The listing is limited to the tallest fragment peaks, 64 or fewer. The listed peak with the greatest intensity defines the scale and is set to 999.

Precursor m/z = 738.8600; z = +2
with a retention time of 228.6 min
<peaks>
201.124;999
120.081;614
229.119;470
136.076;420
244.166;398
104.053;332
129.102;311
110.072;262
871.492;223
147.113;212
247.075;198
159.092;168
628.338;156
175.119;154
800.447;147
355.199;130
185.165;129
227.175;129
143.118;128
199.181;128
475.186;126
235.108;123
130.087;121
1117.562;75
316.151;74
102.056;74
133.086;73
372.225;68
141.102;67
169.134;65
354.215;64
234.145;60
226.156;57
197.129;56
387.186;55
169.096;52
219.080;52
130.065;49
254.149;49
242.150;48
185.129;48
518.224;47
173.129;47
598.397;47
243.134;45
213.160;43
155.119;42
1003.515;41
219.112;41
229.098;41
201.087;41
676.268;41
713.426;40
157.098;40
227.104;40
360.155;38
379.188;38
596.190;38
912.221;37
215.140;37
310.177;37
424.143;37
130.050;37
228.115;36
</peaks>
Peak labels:
- y1, 147.11
- y2, 244.17
- y3, 372.23
- y5, 598.40
- y6, 713.43
- y7, 800.45
- y8, 871.49
- y10, 1117.56
- b2, 229.12
- b3, 360.16
- b4, 475.19
- y1-H2O, 129.10
- y1-NH3, 130.09
- y2-H2O, 226.16
- y3-H2O, 354.22
- y3-NH3, 355.20
- a2, 201.12
- internal IL-CO, 199.18
- internal MD-CO, 219.08
- internal IL, 227.18
- internal LQ, 242.15
- internal MD, 247.08
- internal SDI, 316.15
- internal ASDI, 387.19
- immonium M, 104.05
Top candidate: DLMDMASDILQPK (0.99)
Mods: none
Matched intensity: 56%
Protein: Delta(3,5)-Delta(2,4)-dienoyl-CoA isomerase, mitochondrial (ECH1, Q13011)
Residues: 119-131
Taxon: Homo sapiens
Residues whose order the peaks leave open: D1-L2

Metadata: Material from Homo sapiens was analysed. Experimental condition: material: colon mucosa biopsy (sigmoid); clinical group: ulcerative colitis (non-inflamed tissue); method: nanoLC C18, Q Exactive Plus, positive DDA, label-free. Fragmentation was done with HCD.